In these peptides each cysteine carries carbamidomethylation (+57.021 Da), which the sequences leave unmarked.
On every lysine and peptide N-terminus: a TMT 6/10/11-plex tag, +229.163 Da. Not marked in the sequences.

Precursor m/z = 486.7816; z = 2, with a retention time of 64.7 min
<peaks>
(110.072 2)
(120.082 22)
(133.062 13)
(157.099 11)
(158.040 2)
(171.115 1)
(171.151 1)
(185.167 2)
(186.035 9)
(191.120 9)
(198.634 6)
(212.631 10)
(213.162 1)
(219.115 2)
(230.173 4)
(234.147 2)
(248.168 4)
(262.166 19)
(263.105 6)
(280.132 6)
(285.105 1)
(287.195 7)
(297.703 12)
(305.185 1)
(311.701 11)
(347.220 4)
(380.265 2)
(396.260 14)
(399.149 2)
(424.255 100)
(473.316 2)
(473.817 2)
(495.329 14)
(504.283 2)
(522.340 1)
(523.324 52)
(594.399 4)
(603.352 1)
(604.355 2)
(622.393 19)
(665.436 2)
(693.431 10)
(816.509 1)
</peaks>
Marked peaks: y1+ at 133.062 | y2+ at 280.132 | b1+ at 287.195 | b2+ at 424.255 | b3+ at 523.324 | b4+ at 622.393 | b4++ at 311.701 | b5+ at 693.431 | b5++ at 347.220 | y2-NH3+ at 263.105 | a2+ at 396.260 | a3+ at 495.329 | a4+ at 594.399 | a5+ at 665.436 | int VA at 171.115 | int AF-CO at 191.120 | int AF at 219.115 | H immonium at 110.072 | F immonium at 120.082 | cleaved tag at 230.173
Peptide call: GHVVAFN
Confidence: 0.98
Alternative assignments: nothing close
Mods: only the fixed ones; Molecular formula: C42[13C]4H70N11[15N]O11; Calculated mass: 971.5392 Da; Error: +9.7 ppm; Bonds covered: 6 of 6; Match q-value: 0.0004; Protein: Acyl-CoA dehydrogenase domain protein (Dhaf_4530, B8FWN3); Protein positions: 251-257; Organism: Desulfitobacterium hafniense; Neutral mass: 971.549 Da; Peptide ends: one end was not made by the enzyme; Order taken from the database: none

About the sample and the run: Taxon: Desulfitobacterium hafniense DCB-2. Sample conditions: strain: DCB-2; material: cells; extract: OFF-Gel peptide fraction; fraction: 09. Protease for the digest: trypsin. For these measurements the instrument was Orbitrap Fusion Lumos and fragmentation was done by HCD.